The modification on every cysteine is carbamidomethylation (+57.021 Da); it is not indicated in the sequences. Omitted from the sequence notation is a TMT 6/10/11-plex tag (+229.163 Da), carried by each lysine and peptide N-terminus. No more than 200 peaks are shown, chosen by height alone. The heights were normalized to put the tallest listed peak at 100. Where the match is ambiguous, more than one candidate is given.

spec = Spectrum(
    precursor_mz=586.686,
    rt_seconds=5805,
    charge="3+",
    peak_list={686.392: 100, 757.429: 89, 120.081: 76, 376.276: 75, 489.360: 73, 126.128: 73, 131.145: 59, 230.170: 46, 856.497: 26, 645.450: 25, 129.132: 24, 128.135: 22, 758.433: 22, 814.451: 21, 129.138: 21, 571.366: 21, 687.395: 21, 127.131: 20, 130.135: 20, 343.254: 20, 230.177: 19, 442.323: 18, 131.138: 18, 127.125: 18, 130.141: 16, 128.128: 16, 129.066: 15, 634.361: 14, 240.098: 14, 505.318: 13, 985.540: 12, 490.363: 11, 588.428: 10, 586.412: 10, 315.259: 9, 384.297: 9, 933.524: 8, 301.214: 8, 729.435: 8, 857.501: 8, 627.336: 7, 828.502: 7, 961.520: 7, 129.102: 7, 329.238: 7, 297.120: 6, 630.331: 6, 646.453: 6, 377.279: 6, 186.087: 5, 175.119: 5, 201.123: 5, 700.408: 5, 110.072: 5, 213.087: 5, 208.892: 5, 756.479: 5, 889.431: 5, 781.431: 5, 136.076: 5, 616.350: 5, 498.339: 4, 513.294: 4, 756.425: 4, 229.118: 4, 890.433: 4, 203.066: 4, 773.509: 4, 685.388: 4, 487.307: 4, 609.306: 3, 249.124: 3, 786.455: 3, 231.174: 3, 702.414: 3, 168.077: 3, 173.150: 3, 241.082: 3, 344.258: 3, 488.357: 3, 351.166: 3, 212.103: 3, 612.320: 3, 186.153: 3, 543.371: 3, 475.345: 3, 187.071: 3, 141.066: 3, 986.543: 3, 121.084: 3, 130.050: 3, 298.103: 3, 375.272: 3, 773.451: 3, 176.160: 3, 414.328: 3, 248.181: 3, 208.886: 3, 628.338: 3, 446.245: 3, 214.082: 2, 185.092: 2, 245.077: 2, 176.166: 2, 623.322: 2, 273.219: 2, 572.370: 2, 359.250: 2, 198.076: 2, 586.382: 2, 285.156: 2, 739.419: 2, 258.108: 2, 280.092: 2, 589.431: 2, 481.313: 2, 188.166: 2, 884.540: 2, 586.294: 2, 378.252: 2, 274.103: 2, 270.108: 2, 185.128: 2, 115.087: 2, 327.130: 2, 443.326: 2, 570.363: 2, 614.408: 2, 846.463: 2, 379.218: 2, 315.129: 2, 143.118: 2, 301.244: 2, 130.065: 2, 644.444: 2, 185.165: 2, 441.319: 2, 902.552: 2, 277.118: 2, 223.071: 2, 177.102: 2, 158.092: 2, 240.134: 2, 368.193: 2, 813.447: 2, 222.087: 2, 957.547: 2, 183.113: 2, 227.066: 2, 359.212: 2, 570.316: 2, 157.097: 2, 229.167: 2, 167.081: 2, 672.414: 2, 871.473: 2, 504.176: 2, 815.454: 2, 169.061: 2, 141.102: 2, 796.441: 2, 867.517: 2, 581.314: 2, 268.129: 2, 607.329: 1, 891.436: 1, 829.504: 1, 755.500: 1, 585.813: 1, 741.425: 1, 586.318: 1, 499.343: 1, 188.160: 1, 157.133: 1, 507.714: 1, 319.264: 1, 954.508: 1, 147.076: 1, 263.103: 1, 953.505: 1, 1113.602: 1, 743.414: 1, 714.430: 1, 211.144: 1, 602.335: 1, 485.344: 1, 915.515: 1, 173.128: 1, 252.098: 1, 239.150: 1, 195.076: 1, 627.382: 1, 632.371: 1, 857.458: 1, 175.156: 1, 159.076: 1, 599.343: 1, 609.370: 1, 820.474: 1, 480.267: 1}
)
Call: IVEDAVEQGVLK
Chance of being right: 99%
Chemical formula: C73[13C]8H138N16[15N]2O24 | Theoretical neutral mass: 1757.0340 Da | Matched intensity: 67% | Bonds covered: 11 of 11 | Source protein: D-glutamate cyclase, mitochondrial (DGLUCY, Q7Z3D6) | Residues: 386-397 | Organism: Homo sapiens | Precursor neutral mass: 1757.036 Da | Residues whose order the peaks leave open: none
What each peak is: tag reporter = 126.13; tag reporter = 127.13; tag reporter = 127.13; tag reporter = 128.13; tag reporter = 128.14; internal GV-CO = 129.10; tag reporter = 129.13; tag reporter = 129.14; tag reporter = 130.14; tag reporter = 130.14; tag reporter = 131.14; tag reporter = 131.15; internal GV = 157.10; internal QG-CO = 158.09; internal DA-CO = 159.08; internal QG = 186.09; internal DA = 187.07; internal VE-CO = 201.12; internal ED-H2O = 227.07; internal VE = 229.12; whole tag = 230.17; whole tag 13C = 231.17; internal EQ-H2O = 240.10; internal ED = 245.08; internal EQ = 258.11; internal QGV = 285.16; internal EQG-H2O = 297.12; internal EQG = 315.13; a1 = 315.26; b1 = 343.25; b1 13C = 344.26; y1-NH3 = 359.25; y1 = 376.28; y1 13C = 377.28; a2 = 414.33; b2 = 442.32; b2 13C = 443.33; y2 = 489.36; y2 13C = 490.36; a3 = 543.37; b3 = 571.37; b3 13C = 572.37; y3 = 588.43; y3 13C = 589.43; y4 = 645.45; y4 13C = 646.45; b4 = 686.39; b4 13C = 687.40; a5 = 729.44; b5-H2O = 739.42; y5-NH3 = 756.48; b5 = 757.43; b5 13C = 758.43; y5 = 773.51; a6 = 828.50; a6 13C = 829.50; b6 = 856.50; b6 13C = 857.50; y6-H2O = 884.54; y6 = 902.55; a7 = 957.55; b7 = 985.54; b7 13C = 986.54; b8 = 1113.60

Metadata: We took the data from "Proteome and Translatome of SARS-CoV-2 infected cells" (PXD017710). Organism of origin: Homo sapiens. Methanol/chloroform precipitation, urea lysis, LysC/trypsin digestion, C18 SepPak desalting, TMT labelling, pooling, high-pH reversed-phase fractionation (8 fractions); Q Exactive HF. Proteolytic enzyme: trypsin. Instrument: Q Exactive HF (fragmentation by HCD).